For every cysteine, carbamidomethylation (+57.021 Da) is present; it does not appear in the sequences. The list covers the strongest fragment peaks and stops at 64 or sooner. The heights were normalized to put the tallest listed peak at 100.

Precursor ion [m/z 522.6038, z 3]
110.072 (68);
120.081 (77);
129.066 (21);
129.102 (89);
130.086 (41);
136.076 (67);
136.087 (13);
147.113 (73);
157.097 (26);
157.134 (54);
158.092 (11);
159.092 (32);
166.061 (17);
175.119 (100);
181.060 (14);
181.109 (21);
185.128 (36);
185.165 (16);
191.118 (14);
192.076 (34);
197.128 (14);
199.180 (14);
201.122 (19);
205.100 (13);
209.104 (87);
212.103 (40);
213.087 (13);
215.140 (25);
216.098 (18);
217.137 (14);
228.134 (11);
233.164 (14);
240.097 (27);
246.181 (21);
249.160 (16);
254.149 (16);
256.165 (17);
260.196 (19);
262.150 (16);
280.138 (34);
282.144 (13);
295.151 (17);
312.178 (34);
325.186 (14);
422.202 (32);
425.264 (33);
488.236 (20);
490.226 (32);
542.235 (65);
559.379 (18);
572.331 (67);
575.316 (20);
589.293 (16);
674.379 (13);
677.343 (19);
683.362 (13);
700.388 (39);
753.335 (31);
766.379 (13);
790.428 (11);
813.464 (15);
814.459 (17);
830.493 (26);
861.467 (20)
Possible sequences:
- AHAFDPNLQFIHR - confident, 99%
Monoisotopic mass: 1564.7899 Da
Share of listed intensity explained: 40%
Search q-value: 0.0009
Neutral mass: 1564.790 Da
Fragment assignments:
175.119 → y1 +R
312.178 → y2 +H
425.264 → y3 +I
572.331 → y4 +F
700.388 → y5 +Q
813.464 → y6 +L
209.104 → b2 +AH
280.138 → b3 +A
542.235 → b5 +FD
753.335 → b7 +PN
158.092 → y1-NH3
295.151 → y2-NH3
683.362 → y5-NH3
205.100 → b4-H2O++
181.109 → a2
325.186 → internal-PNL
110.072 → H immonium
120.081 → F immonium

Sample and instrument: Protease used: trypsin. Acquisition instrument: Q Exactive.